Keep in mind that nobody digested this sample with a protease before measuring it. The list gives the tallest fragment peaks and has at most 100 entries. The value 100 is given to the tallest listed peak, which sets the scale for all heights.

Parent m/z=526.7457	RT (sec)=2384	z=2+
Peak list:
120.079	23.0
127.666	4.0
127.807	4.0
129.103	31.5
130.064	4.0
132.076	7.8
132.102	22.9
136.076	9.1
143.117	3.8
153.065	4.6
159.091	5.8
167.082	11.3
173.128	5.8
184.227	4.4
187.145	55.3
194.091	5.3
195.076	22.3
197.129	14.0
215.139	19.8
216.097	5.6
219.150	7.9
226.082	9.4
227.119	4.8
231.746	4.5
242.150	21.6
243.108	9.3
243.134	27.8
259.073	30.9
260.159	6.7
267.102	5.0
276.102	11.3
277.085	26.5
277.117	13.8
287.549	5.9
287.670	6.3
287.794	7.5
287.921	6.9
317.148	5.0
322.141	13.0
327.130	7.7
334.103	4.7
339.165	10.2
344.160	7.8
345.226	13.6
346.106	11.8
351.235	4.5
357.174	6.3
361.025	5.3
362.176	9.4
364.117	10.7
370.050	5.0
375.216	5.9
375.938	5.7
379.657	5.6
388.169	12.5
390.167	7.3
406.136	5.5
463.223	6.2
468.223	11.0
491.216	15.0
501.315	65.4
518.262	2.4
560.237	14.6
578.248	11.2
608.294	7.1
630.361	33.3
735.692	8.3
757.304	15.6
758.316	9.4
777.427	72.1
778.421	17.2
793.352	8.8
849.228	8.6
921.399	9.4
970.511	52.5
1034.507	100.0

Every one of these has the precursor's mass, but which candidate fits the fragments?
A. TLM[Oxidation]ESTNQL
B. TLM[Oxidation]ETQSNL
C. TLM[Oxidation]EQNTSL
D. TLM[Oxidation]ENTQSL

A

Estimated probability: 99%
Fragment assignments: 132.102 (y1 +L), 260.159 (y2 +Q), 215.139 (b2 +TL), 362.176 (b3 +M[Oxidation]), 491.216 (b4 +E), 578.248 (b5 +S), 921.399 (b8 +TNQ), 242.150 (y2-H2O), 243.134 (y2-NH3), 357.174 (y3-NH3), 197.129 (b2-H2O), 344.160 (b3-H2O), 560.237 (b5-H2O), 187.145 (a2), 463.223 (a4), 346.106 (int(M[Oxidation]ES-H2O)), 364.117 (int(M[Oxidation]ES)), 390.167 (int(LM[Oxidation]E))